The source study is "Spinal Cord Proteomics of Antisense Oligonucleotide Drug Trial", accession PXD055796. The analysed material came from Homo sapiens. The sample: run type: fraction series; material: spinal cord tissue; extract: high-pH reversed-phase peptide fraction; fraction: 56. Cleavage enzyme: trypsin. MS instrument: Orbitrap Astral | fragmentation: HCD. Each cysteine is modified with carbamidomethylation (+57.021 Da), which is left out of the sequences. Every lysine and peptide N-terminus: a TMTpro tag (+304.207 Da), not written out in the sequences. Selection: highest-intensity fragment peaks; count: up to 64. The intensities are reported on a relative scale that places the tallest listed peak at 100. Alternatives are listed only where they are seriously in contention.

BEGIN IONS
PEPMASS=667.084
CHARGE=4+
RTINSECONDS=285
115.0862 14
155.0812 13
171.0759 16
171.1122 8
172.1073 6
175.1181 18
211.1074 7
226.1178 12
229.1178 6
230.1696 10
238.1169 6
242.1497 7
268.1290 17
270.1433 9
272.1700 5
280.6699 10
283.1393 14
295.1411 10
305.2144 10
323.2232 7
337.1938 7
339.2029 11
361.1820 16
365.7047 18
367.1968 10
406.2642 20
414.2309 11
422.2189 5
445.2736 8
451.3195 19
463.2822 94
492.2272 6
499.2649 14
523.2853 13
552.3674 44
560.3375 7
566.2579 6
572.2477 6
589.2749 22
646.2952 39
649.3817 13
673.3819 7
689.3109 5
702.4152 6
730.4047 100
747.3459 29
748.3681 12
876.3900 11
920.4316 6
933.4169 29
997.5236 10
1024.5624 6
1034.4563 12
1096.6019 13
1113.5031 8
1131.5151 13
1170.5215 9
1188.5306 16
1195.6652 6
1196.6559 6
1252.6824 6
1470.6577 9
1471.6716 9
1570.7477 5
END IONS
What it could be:
* TGPP(+15.99)GPP(+15.99)GVVGPQGPTGETGPMGER - moderate
Peaks accounted for: 155.0812 int(GP) | 171.0759 int(P(+15.99)G) | 175.1181 y1+ | 211.1074 int(PP(+15.99)) | 226.1178 int(PQ) | 268.1290 int(GPP(+15.99)) | 270.1433 int(P(+15.99)GV) | 283.1393 int(GPQ) | 295.1411 y5++ | 305.2144 cleaved tag | 361.1820 y3+ | 367.1968 int(PP(+15.99)GV) | 406.2642 b1+ | 445.2736 b2-H2O+ | 463.2822 b2+ | 492.2272 y4+ | 523.2853 int(PP(+15.99)GVVG) | 560.3375 b3+ | 566.2579 y11++ | 572.2477 y5-NH3+ | 589.2749 y5+ | 646.2952 y6+ | 673.3819 b4+ | 730.4047 b5+ | 747.3459 y7+ | 876.3900 y8+ | 933.4169 y9+ | 997.5236 b8+ | 1034.4563 y10+ | 1096.6019 b9+ | 1113.5031 y11-H2O+ | 1131.5151 y11+ | 1170.5215 y12-H2O+ | 1188.5306 y12+ | 1195.6652 b10+ | 1252.6824 b11+ | 1470.6577 y15+ | 1471.6716 y15+ 13C